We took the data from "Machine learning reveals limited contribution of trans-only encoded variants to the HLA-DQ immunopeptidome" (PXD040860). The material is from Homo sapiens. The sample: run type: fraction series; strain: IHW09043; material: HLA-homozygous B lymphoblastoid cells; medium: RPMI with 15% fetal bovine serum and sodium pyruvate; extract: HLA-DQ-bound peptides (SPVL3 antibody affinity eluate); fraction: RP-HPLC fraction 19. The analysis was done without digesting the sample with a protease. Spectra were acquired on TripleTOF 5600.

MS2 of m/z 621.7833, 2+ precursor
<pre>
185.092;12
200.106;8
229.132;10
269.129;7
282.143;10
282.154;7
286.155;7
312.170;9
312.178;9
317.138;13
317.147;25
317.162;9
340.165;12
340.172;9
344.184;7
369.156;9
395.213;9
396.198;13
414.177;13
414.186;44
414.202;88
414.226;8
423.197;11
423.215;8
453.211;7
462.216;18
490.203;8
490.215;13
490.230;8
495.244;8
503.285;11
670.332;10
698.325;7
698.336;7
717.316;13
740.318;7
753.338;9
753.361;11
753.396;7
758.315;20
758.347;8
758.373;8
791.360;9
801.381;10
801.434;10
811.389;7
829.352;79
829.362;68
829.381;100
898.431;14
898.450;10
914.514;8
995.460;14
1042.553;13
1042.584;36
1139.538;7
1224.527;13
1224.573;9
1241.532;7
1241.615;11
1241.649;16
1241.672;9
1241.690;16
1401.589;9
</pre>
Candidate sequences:
- MPGGFPGGGAPPSGG (confidence 90%)
Formula: C54H79N15O17S
Calculated mass: 1241.5499 Da
Matched intensity: 27%
Bonds covered: 4 of 14
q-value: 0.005
From protein: Heat shock cognate 71 kDa protein (HSPA8, P11142)
Location: 621-635
Species: Homo sapiens
Order not shown by the fragments: M1-F5, P6-G9, P12-G15
Ions assigned:
317.147 → y4
340.165 → PGGGA internal
414.202 → y5
462.216 → a5
490.215 → b5
740.318 → b9-H2O
753.361 → y10
758.315 → b9
801.381 → a10
829.362 → b10